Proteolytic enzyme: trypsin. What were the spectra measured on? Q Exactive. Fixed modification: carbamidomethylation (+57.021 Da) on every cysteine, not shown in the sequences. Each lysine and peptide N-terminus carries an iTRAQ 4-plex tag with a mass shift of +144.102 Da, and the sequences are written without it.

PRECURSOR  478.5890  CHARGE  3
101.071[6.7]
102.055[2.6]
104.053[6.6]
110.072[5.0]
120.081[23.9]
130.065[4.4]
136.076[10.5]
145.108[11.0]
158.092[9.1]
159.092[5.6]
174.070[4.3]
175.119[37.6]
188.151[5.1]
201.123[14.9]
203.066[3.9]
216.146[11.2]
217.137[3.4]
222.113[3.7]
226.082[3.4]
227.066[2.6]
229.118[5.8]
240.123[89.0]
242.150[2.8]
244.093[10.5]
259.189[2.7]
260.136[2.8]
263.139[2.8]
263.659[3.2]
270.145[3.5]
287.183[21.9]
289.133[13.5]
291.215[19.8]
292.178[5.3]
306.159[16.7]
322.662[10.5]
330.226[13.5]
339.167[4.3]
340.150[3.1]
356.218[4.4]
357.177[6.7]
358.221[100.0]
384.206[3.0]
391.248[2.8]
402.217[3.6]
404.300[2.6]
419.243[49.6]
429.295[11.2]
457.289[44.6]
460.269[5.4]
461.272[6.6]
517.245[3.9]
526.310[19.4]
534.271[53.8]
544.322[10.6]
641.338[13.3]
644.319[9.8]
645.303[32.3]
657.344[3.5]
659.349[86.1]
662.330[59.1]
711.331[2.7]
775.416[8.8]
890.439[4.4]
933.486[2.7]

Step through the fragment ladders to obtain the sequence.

Precursor: m/z 478.5890; charge: 3+; neutral mass: 1432.745 Da.

The y series goes from the C-terminus, and its starting value is water plus a proton (19.018):
y1 175.119: +156.101 = R
y2 306.159: +131.040 = M
y3 419.243: +113.084 = L/I
y4 534.271: +115.028 = D
y5 662.330: +128.059 = Q
y6 775.416: +113.086 = L/I
y7 890.439: +115.023 = D
From: last y ion; to: whole peptide (MH+); difference: 543.31 = an unresolved gap

b series (read from the N-terminus; start 1.007, a proton):
b1 216.146: +215.139 = A with the terminal +144.10
b2 287.183: +71.037 = A
b3 358.221: +71.038 = A
b4 457.289: +99.068 = V
b5 544.322: +87.033 = S
b6 659.349: +115.027 = D

Calculated mass 1432.747 Da; matched peptide AAAVSDIQDLMR. Note that the steps do not separate L from I.

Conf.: firm, 99%
Interpreted peaks: 101.071 (immonium Q) | 104.053 (immonium M) | 145.108 (cleaved tag) | 158.092 (y1-NH3) | 175.119 (y1) | 188.151 (a1) | 201.123 (int. DI-CO) | 203.066 (int. SD) | 216.146 (b1) | 229.118 (int. DI) | 242.150 (int. IQ) | 244.093 (int. QD) | 259.189 (a2) | 287.183 (b2) | 289.133 (y2-NH3) | 306.159 (y2) | 322.662 (y5-H2O++) | 330.226 (a3) | 357.177 (int. DIQ) | 358.221 (b3) | 402.217 (y3-NH3) | 419.243 (y3) | 429.295 (a4) | 457.289 (b4) | 517.245 (y4-NH3) | 526.310 (b5-H2O) | 534.271 (y4) | 544.322 (b5) | 641.338 (b6-H2O) | 644.319 (y5-H2O) | 645.303 (y5-NH3) | 659.349 (b6) | 662.330 (y5) | 775.416 (y6) | 890.439 (y7)